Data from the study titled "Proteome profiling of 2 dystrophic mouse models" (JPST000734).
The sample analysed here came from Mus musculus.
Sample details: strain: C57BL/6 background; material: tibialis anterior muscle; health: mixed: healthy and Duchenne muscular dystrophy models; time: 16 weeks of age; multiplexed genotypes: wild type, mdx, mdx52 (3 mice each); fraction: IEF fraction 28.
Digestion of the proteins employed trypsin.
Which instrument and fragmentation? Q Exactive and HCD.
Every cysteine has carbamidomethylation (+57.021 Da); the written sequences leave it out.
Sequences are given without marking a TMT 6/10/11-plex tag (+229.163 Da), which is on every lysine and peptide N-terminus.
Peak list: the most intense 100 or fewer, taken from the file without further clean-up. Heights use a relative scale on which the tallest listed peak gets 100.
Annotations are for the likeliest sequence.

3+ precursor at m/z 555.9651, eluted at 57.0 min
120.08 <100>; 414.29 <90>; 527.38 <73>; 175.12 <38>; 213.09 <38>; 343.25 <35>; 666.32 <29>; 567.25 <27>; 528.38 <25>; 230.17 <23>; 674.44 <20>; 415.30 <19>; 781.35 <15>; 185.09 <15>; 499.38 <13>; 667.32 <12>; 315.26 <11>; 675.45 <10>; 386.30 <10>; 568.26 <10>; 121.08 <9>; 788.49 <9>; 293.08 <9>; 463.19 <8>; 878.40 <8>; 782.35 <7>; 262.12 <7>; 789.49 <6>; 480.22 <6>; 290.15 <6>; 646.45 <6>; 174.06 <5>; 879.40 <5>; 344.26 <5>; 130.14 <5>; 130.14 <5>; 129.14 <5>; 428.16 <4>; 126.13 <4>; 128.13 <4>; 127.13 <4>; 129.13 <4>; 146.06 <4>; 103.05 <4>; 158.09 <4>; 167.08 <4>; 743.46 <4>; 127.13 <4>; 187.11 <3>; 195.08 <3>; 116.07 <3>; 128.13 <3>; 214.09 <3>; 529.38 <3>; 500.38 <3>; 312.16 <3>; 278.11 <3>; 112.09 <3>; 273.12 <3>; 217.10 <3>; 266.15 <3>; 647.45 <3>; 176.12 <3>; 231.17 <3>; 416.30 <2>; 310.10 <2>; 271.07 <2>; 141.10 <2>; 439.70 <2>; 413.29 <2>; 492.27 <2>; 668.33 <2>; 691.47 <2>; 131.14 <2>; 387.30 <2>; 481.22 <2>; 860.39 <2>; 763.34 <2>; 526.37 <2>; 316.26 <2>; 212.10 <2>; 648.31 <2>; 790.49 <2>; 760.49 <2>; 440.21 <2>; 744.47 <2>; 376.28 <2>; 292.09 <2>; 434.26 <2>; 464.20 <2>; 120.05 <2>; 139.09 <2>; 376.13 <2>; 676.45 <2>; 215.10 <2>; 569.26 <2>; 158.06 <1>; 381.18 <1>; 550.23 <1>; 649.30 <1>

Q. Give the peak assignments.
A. 175.12 y1, 290.15 y2, 480.22 y3, 567.25 y4, 666.32 y5, 781.35 y6, 878.40 y7, 439.70 y7^2, 343.25 b1, 414.29 b2, 527.38 b3, 674.44 b4, 788.49 b5, 158.09 y1-17, 273.12 y2-17, 463.19 y3-17, 550.23 y4-17, 648.31 y5-18, 763.34 y6-18, 860.39 y7-18, 315.26 a1, 386.30 a2, 499.38 a3, 646.45 a4, 760.49 a5, 185.09 int(PD-28), 187.11 int(VS), 212.10 int(NP), 213.09 int(PD), 215.10 int(DV), 262.12 int(FN), 278.11 int(SW(+3.99)), 312.16 int(PDV), 112.09 Imm-R-17, 120.08 Imm-F, 230.17 whole tag, 126.13 reporter, 127.13 reporter, 127.13 reporter, 128.13 reporter, 128.13 reporter, 129.13 reporter, 129.14 reporter, 130.14 reporter, 130.14 reporter, 131.14 reporter, 121.08 Imm-F isotope, 176.12 y1 isotope, 214.09 int(PD) isotope, 231.17 whole tag isotope, 316.26 a1 isotope, 344.26 b1 isotope, 387.30 a2 isotope, 415.30 b2 isotope, 416.30 b2 2nd isotope, 440.21 y7^2 isotope, 464.20 y3-17 isotope, 481.22 y3 isotope, 500.38 a3 isotope, 528.38 b3 isotope, 529.38 b3 2nd isotope, 568.26 y4 isotope, 569.26 y4 2nd isotope, 647.45 a4 isotope, 667.32 y5 isotope, 668.33 y5 2nd isotope, 675.45 b4 isotope, 676.45 b4 2nd isotope, 782.35 y6 isotope, 789.49 b5 isotope, 790.49 b5 2nd isotope, 879.40 y7 isotope

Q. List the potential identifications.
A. LALFNPDVSW(+3.99)DR, good, 90%

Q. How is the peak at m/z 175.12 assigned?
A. At m/z 175.12 the ion is y1, which denotes the last residue (R), charge 1+.